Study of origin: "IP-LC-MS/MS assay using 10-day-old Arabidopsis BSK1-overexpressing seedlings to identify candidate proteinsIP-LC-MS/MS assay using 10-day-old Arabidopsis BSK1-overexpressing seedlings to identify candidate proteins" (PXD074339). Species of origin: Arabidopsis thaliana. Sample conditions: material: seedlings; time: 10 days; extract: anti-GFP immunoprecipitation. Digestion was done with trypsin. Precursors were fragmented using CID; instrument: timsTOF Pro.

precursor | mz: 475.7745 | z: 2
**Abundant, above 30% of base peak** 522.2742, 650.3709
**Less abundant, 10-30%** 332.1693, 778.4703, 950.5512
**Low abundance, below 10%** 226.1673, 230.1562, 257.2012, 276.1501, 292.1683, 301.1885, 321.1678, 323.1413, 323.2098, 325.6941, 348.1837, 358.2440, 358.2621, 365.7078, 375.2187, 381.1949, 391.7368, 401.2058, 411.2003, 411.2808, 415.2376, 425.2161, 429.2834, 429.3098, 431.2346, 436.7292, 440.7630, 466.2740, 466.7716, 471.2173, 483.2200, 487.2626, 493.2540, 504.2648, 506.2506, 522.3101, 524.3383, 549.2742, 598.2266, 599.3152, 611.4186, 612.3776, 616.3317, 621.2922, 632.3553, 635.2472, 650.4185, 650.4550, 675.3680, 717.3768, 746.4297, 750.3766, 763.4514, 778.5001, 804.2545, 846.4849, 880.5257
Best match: ATKKPYSR
ID confidence: very high
Matched intensity: 50%
Bond coverage: 4 of 7
Measured neutral mass: 949.534 Da
Stretches of unproven order: A1-T2, Y6-R8
Peak assignments:
y3 +YSR: 425.22
y4 +P: 522.27
y5 +K: 650.37
y5(2+): 325.69
y6 +K: 778.47
b3 +ATK: 301.19
b4 +K: 429.28
y4-H2O: 504.26
y5-H2O: 632.36
b4-H2O: 411.28
parent-H2O(2+): 466.77
parent: 950.55
internal KK: 257.20